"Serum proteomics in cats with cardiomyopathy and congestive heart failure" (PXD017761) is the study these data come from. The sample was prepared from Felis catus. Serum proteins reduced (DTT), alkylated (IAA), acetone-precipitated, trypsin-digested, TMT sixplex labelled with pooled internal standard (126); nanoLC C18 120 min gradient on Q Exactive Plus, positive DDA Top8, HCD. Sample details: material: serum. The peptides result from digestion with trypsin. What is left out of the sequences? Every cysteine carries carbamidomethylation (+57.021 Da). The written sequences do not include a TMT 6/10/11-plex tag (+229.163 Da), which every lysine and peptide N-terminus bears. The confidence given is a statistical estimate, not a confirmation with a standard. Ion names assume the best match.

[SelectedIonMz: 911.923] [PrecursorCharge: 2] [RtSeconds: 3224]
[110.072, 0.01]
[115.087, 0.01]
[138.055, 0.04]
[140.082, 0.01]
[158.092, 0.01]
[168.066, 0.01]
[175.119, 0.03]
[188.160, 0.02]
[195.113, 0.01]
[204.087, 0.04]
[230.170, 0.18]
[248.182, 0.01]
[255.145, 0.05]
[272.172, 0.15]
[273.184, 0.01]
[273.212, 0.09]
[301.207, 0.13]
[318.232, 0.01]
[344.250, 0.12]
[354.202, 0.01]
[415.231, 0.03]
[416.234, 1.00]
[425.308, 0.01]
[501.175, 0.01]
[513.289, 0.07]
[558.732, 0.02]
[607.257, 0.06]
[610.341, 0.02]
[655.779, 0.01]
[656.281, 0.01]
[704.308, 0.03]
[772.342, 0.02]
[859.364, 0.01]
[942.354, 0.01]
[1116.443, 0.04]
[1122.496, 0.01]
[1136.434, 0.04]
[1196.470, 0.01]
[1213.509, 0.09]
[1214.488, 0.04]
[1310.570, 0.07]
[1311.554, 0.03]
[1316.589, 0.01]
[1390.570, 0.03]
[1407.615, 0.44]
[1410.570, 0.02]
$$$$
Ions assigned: y1 +R at 175.119, y2 +P at 272.172, y6 at 772.342, y7 +S at 859.364, y9(2+) +PC at 558.732, y10 +P at 1213.509, y10(2+) at 607.257, y11 +P at 1310.570, y11(2+) at 655.779, y12 +P at 1407.615, y12(2+) at 704.308, b1 +A at 301.207, b2 +D at 416.234, b3 +P at 513.289, b4 +P at 610.341, y1-17 at 158.092, y2-17 at 255.145, y10-17 at 1196.470, a1 at 273.212, internal PP at 195.113, internal PCNE at 501.175, intact tag at 230.170, y11(2+) M+1 at 656.281
Sequences that fit:
  ADPPPPCSPCNEPR (prob. 99%)
Elemental formula: C73[13C]4H120N21[15N]O25S2 | Theoretical neutral mass: 1821.8341 Da | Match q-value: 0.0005 | Measured neutral mass: 1821.831 Da | Residues the ladder does not order: P6-C7, P9-E12